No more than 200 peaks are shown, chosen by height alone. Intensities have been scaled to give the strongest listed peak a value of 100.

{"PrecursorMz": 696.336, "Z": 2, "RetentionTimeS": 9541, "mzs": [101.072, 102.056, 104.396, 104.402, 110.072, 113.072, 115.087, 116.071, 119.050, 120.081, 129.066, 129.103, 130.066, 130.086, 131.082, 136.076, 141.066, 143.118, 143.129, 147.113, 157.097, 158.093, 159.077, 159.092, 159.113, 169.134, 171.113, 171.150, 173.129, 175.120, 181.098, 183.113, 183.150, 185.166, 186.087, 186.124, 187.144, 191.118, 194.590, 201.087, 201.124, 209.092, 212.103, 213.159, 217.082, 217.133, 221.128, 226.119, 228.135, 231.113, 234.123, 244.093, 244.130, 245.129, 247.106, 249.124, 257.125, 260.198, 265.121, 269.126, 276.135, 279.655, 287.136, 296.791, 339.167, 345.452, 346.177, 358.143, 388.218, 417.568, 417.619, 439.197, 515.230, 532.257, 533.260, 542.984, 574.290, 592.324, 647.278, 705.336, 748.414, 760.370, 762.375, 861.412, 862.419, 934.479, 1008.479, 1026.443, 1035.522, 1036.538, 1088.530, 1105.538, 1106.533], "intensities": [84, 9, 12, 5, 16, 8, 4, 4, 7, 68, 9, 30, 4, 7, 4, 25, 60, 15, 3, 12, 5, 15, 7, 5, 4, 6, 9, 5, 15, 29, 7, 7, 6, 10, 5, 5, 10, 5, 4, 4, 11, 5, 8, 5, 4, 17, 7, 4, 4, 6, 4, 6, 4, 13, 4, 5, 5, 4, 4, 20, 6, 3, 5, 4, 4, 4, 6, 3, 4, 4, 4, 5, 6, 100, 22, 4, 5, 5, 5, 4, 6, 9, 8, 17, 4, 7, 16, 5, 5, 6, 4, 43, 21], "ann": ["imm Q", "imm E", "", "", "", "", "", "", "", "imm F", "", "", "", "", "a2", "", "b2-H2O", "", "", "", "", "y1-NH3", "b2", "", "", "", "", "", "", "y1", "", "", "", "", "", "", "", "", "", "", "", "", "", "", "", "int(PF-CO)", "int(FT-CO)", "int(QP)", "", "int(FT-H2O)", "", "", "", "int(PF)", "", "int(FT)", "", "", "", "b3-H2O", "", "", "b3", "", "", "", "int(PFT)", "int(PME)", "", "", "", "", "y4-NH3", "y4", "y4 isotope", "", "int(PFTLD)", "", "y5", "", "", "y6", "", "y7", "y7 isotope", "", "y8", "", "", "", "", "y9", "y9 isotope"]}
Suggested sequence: GTQPFTLDPMER (very strong, 99%)
Calculated mass: 1390.6551 Da; Matched intensity: 59%; Bonds covered: 8 of 11; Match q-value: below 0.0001; Observed mass: 1390.657 Da; Stretches of unproven order: G1-T2, P9-E11

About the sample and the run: Species sampled: Bordetella bronchiseptica. Digest: trypsin. Analysis was carried out on Q Exactive.